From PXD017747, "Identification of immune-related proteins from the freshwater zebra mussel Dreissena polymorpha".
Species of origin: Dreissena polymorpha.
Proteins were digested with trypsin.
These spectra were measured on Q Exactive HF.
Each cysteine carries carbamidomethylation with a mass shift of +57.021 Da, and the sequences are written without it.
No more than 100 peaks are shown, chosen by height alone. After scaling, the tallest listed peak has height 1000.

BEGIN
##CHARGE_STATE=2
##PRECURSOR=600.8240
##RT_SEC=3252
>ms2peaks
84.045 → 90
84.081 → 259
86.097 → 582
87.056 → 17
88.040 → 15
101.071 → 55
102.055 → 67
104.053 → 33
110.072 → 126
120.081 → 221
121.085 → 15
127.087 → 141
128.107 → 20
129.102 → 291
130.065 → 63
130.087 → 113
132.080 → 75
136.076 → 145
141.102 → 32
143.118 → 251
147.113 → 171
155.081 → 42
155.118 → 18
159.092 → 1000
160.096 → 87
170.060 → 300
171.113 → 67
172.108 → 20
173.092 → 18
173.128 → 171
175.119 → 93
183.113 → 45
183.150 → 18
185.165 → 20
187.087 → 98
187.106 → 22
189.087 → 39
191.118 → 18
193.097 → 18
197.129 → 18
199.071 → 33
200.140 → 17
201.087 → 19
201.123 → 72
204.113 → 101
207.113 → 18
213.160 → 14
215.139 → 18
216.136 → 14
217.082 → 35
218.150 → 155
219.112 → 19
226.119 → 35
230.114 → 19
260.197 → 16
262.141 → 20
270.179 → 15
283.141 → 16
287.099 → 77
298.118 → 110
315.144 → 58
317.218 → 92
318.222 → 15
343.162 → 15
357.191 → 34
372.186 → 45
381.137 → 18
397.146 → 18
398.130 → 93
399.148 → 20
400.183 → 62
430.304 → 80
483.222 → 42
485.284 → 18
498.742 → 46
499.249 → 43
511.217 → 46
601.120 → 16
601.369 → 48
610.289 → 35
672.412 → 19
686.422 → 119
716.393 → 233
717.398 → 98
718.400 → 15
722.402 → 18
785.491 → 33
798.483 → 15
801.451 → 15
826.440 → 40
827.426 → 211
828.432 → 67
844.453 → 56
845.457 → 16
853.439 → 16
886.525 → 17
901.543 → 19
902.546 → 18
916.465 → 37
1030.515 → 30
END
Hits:
- GLWQGNDIVAK - 0.99
PTMs: none
Formula: C54H85N15O16
Error: +3.0 ppm
Intensity explained: 58%
Cleavages seen: 7 of 10
From protein: Protein kinase domain-containing protein (DPMN_108067, A0A9D4K8C6)
Species: Dreissena polymorpha
Order not fixed by the main ion series: G1-L2, G5-D7
Fragment ions:
- y1, 147.11
- y2, 218.15
- y3, 317.22
- y4, 430.30
- y7, 716.39
- y8, 844.45
- b2, 171.11
- b3, 357.19
- y1-H2O, 129.10
- y1-NH3, 130.09
- y2-H2O, 200.14
- y2-NH3, 201.12
- y8-H2O, 826.44
- y8-NH3, 827.43
- a2, 143.12
- int(IV-CO), 185.17
- int(IV), 213.16
- int(GND), 287.10
- int(WQ), 315.14
- int(NDI), 343.16
- int(GNDI), 400.18
- immonium Q-NH3, 84.05
- immonium K-NH3, 84.08
- immonium L/I, 86.10
- immonium N, 87.06
- immonium D, 88.04
- immonium Q, 101.07
- immonium W, 159.09
- immonium W+i, 160.10
- y3+i, 318.22
- y7+i, 717.40
- y7+2i, 718.40
- y8-NH3+i, 828.43
- y8+i, 845.46